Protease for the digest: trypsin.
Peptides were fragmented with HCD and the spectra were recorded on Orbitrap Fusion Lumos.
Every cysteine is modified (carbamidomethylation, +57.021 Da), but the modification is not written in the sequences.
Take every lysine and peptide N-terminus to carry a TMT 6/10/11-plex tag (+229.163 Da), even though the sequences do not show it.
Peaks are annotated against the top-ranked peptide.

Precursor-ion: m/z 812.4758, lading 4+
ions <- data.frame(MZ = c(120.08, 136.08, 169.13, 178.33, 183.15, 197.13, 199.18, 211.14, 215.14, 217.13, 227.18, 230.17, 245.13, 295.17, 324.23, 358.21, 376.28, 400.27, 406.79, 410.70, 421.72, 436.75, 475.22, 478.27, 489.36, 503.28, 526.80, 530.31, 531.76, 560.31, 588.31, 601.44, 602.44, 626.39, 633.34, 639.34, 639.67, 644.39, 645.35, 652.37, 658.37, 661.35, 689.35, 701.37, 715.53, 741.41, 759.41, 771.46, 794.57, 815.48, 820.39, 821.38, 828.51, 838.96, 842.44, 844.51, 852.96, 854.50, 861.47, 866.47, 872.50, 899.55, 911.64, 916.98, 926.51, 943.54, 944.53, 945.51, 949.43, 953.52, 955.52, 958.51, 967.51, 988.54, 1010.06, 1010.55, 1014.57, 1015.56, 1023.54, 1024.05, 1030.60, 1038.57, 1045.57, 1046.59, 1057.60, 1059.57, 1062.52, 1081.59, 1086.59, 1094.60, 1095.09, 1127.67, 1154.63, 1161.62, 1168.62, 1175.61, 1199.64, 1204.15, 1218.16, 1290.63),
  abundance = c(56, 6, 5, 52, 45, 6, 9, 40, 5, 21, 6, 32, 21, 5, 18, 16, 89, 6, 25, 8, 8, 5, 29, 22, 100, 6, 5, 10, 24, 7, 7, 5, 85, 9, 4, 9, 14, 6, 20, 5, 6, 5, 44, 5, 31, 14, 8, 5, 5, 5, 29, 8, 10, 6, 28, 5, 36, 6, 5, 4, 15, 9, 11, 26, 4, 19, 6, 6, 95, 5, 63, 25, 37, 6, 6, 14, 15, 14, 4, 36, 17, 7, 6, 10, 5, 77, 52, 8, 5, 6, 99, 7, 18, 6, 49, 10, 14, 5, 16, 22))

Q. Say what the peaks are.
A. y2 (489.36), b16^2+ (1095.09), b6 (949.43), y1 (376.28), y3 (602.44), b15^2+ (1059.57), Imm-F (120.08), b7 (1062.52), b17^2+ (1168.62), int PL-CO (183.15), b4 (689.35), int PL (211.14), b13^2+ (967.51), b11^2+ (852.96), b14^2+ (1024.05), cleaved tag (230.17), y4 (715.53), b5 (820.39), b12^2+ (916.98), b13-H2O^2+ (958.51), y5^2+ (406.79), b9 (1290.63), int PLL (324.23), b18^2+ (1218.16), b8 (1175.61), int DGK (530.31), int LL-CO (199.18), b3 (560.31), int LL (227.18), b2 (400.27), int VP (197.13), int GKQT (644.39), a4 (661.35), int VP-CO (169.13), int TL (215.14)

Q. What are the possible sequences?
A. GICEMELLDGKQTLAAFVPLLLK [confident]

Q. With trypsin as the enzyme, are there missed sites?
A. 1, C-terminal to K11.

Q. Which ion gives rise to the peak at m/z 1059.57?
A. m/z 1059.57: b15^2+, the first 15 residues (GICEMELLDGKQTLA), charge 2+.

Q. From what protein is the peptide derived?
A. Condensin complex subunit 1 (NCAPD2, Q15021), residues 998 to 1020.